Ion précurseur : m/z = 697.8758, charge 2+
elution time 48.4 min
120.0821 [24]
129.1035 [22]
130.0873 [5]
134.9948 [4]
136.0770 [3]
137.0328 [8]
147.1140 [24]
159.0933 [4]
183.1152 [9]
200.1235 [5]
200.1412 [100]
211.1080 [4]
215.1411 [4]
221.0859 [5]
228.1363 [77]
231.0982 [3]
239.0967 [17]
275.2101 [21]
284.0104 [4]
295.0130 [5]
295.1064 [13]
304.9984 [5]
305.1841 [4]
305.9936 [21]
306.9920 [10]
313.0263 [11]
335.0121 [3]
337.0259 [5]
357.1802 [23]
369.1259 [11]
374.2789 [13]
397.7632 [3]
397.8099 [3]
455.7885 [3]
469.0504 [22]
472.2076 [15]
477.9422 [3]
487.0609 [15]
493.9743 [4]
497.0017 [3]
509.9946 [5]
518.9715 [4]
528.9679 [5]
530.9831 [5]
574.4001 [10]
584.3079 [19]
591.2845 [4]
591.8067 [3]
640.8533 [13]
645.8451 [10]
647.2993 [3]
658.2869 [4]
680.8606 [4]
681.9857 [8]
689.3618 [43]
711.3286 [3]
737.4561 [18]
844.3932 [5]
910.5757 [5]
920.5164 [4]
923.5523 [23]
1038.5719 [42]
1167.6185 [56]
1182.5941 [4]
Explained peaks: y1 +K 147.1140; y2 +K 275.2101; y3 +V 374.2789; y5 +TV 574.4001; y6 +Y 737.4561; y8 +DW 1038.5719; y9 +E 1167.6185; y9 2+ 584.3079; y10 2+ +L 640.8533; b2 +NL 228.1363; b3 +E 357.1802; b4 +D 472.2076; b5 +W 658.2869; y1-H2O 129.1035; y1-NH3 130.0873; b2-NH3 211.1080; a2 200.1412; p-NH3 2+ 689.3618; imm. Y 136.0770; imm. W 159.0933
Peptide matches: {"NLEDWYTVVKK": "confident, 99%"}
Theoretical neutral mass: 1393.7242 Da | Precursor error: +9.2 ppm | Protein match: Ras-related protein Rab-28 (RAB28, P51157) | Position in protein: 103-113 | Organism: Homo sapiens | Measured neutral mass: 1393.737 Da

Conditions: Source organism: Homo sapiens. Precursors were fragmented using HCD.